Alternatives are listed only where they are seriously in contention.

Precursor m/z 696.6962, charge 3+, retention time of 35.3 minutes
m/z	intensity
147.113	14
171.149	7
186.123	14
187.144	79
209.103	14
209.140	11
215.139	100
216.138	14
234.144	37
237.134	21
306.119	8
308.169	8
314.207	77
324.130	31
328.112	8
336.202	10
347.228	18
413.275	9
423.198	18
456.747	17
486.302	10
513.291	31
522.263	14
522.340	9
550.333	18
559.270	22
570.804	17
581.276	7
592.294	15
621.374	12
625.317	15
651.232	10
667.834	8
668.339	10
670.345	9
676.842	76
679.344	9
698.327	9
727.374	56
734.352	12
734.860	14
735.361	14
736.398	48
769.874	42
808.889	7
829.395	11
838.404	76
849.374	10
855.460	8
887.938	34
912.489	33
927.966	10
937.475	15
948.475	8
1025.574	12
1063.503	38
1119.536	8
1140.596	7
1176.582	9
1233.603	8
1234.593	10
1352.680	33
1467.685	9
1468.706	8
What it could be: {"TLVVHADPDDLGKGGHELSK": "99%"}
Mods: none | Theoretical neutral mass: 2087.0647 Da | Precursor error: +1.0 ppm | Share of listed intensity explained: 88% | Backbone bonds with an ion: 15 of 19 | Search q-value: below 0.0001 | From protein: Superoxide dismutase [Cu-Zn] (100116946, A0A7M7GD77) | Residues: 112-131 | Precursor neutral mass: 2087.067 Da | Residues whose order the peaks leave open: T1-L2, P8-D9, G15-E17
Interpreted peaks: 147.113 y_1, 186.123 internal GK, 187.144 a_2, 209.103 internal HA, 209.140 internal VH-CO, 215.139 b_2, 234.144 y_2, 237.134 internal VH, 308.169 internal VHA, 314.207 b_3, 324.130 internal HAD, 328.112 internal DPD, 336.202 internal VVH, 347.228 y_3, 413.275 b_4, 423.198 internal VHAD, 456.747 y_9++, 513.291 y_10++, 522.340 a_5, 550.333 b_5, 570.804 y_11++, 592.294 y_17+++, 621.374 b_6, 625.317 y_18+++, 667.834 y_13-H2O++, 668.339 y_13-H2O++ isotope, 670.345 y_6, 676.842 y_13++, 727.374 y_7, 734.352 y_14++, 734.860 y_14++ isotope, 735.361 y_14++ 2nd isotope, 736.398 b_7, 769.874 y_15++, 829.395 y_16-H2O++, 838.404 y_16++, 855.460 y_8, 887.938 y_17++, 912.489 y_9, 927.966 b_18++, 937.475 y_18++, 948.475 b_9, 1025.574 y_10, 1063.503 b_10, 1140.596 y_11, 1176.582 b_11, 1233.603 b_12, 1352.680 y_13

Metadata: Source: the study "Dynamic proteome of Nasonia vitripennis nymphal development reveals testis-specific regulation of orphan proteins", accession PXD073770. Organism of origin: Nasonia vitripennis. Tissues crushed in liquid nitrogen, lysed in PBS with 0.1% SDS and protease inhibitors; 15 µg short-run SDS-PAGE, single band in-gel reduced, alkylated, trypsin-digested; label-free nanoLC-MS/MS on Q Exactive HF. Proteins were proteolysed with trypsin. The instrument used was Q Exactive HF.